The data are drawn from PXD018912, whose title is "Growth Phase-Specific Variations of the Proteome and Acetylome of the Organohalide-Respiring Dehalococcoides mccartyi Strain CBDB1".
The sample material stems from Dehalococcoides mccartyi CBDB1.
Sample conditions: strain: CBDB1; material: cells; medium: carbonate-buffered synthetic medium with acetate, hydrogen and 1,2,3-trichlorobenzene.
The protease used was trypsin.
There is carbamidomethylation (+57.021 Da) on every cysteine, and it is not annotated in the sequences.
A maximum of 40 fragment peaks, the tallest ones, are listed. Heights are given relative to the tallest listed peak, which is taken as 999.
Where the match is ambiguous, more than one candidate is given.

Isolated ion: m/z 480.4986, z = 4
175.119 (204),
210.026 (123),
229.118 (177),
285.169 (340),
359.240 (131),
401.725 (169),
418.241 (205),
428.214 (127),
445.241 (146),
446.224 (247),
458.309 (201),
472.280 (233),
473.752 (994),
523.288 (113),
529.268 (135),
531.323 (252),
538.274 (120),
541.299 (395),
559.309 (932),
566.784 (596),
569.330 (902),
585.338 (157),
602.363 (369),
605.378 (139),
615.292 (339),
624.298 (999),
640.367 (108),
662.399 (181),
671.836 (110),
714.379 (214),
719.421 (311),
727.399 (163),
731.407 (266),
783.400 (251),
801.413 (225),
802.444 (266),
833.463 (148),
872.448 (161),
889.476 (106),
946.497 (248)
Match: DKTTIIDGEGSAEAIKDR
Confidence: almost certain, 99%
Other possibilities: none
Molecular formula: C79H135N23O32 | Theoretical neutral mass: 1917.9643 Da | Mass error: +0.5 ppm | Cleavages seen: 13 of 17 | Observed mass: 1917.965 Da
Ion assignments:
175.119 (204) y1,
210.026 (123) none,
229.118 (177) int ID,
285.169 (340) none,
359.240 (131) none,
401.725 (169) y7++,
418.241 (205) y3,
428.214 (127) b4-H2O,
445.241 (146) y8++,
446.224 (247) b4,
458.309 (201) none,
472.280 (233) none,
473.752 (994) y9++,
523.288 (113) none,
529.268 (135) y10-H2O++,
531.323 (252) y4,
538.274 (120) y10++,
541.299 (395) b5-H2O,
559.309 (932) b5,
566.784 (596) y11++,
569.330 (902) none,
585.338 (157) y5-NH3,
602.363 (369) y5,
605.378 (139) none,
615.292 (339) y12-H2O++,
624.298 (999) y12++,
640.367 (108) none,
662.399 (181) none,
671.836 (110) y13-H2O++,
714.379 (214) y6-NH3,
719.421 (311) none,
727.399 (163) none,
731.407 (266) y6,
783.400 (251) none,
801.413 (225) none,
802.444 (266) y7,
833.463 (148) none,
872.448 (161) y8-NH3,
889.476 (106) y8,
946.497 (248) y9
Looks chimeric with: LRLDSESAPPEVK [z=3] - y4 472.280, y5 569.330, y6 640.367, y7 727.399, b7 801.413